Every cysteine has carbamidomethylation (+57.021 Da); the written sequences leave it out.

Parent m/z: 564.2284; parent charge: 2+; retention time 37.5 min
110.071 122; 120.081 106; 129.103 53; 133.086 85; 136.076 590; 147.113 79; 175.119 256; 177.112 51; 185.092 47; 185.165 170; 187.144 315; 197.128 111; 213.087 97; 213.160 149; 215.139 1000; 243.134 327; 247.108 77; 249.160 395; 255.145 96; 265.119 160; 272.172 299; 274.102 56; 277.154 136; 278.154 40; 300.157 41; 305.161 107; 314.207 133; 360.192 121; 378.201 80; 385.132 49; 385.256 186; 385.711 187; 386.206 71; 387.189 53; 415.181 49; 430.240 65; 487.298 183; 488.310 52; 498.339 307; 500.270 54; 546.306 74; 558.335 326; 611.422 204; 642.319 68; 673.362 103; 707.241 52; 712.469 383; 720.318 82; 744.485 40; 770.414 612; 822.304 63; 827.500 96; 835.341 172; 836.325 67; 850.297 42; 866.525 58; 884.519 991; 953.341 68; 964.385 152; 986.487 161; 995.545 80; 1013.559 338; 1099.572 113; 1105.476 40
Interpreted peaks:
120.08,Imm-F
129.10,y1-H2O
136.08,Imm-Y
147.11,y1
265.12,a2
278.15,y2
822.30,a7
835.34,y7
850.30,b7
964.39,y8
Top candidate: YEDMAAFMK + a sodium ion in place of a proton (+21.982 Da) (site open) [40%] or something unlisted [60%]

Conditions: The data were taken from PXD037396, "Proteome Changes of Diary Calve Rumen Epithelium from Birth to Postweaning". Biological source: Bos taurus. Sample details: strain: Holstein; material: rumen epithelium. Proteolytic enzyme: trypsin. Instrument used: Q Exactive HF. Fragmentation used: HCD.